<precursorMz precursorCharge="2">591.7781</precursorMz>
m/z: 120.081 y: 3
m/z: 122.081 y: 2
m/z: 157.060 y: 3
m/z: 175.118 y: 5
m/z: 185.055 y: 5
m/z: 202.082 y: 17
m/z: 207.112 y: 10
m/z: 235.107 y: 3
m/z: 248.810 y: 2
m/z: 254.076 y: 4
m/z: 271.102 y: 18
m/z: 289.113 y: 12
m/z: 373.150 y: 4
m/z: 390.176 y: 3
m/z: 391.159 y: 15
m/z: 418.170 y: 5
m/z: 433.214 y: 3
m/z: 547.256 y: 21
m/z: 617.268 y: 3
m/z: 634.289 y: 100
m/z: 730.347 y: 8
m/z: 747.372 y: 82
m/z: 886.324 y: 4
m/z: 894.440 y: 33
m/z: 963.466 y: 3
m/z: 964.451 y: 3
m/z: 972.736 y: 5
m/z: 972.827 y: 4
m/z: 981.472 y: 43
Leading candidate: SNSFLSNNGSR (confidence 99%)
Mods: none | Formula: C47H75N17O19 | Explained intensity: 89% | Bond coverage: 7 of 10 | Taxon: Spironucleus salmonicida | Precursor neutral mass: 1181.542 Da
Peaks accounted for: 120.081 F immonium; 175.118 y1; 185.055 b2-NH3; 202.082 b2; 207.112 internal SF-CO; 235.107 internal SF; 271.102 b3-H2O; 289.113 b3; 418.170 b4-H2O; 433.214 y4; 547.256 y5; 617.268 y6-NH3; 634.289 y6; 730.347 y7-NH3; 747.372 y7; 894.440 y8; 963.466 y9-H2O; 964.451 y9-NH3; 981.472 y9

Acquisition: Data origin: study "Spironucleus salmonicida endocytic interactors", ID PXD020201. The specimen is from Spironucleus salmonicida. Sample conditions: extract: native anti-HA co-immunoprecipitation eluate. Enzyme used for proteolysis: trypsin. Measurements were performed with Orbitrap Fusion Lumos as the instrument.